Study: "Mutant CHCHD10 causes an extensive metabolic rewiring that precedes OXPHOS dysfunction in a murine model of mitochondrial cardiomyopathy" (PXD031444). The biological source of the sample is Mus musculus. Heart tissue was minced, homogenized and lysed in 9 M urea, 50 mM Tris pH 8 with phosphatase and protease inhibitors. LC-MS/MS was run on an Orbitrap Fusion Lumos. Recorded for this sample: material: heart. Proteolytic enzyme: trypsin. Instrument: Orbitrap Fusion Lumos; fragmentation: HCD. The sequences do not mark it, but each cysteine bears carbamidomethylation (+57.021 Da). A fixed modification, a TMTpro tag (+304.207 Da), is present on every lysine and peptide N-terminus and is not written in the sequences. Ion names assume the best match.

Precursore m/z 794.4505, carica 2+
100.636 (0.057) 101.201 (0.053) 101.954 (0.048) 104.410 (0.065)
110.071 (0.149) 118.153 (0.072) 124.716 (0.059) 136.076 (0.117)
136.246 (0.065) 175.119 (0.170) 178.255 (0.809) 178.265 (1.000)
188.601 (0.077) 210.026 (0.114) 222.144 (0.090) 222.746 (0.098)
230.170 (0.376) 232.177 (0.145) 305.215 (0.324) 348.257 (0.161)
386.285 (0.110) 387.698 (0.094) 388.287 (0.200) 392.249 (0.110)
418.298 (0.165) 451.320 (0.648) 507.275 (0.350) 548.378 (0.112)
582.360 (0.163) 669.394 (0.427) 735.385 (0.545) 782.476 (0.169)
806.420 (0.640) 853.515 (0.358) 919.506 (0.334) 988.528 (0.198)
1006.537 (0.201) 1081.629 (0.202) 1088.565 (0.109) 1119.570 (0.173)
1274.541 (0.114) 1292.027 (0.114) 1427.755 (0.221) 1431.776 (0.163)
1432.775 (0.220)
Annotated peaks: y1 (451.320); y2 (582.360); y3 (669.394); y4 (782.476); y5 (853.515); y7 (1081.629); b1 (392.249); b2 (507.275); b4 (735.385); b5 (806.420); b6 (919.506); b7 (1006.537); b7-H2O (988.528); b8-H2O (1119.570); tag ion (305.215)
Sequence: SDLDAISMK (prob. 99%)
Elemental formula: C56[13C]14H120N12[15N]4O22S
Theoretical neutral mass: 1586.8835 Da
Mass error: +1.9 ppm
Source protein: Microtubule-actin cross-linking factor 1, isoforms 1/2/3/4 (Macf1, Q9QXZ0)
Position in protein: 1106-1114
Measured neutral mass: 1586.886 Da
Order not fixed by the main ion series: L3-D4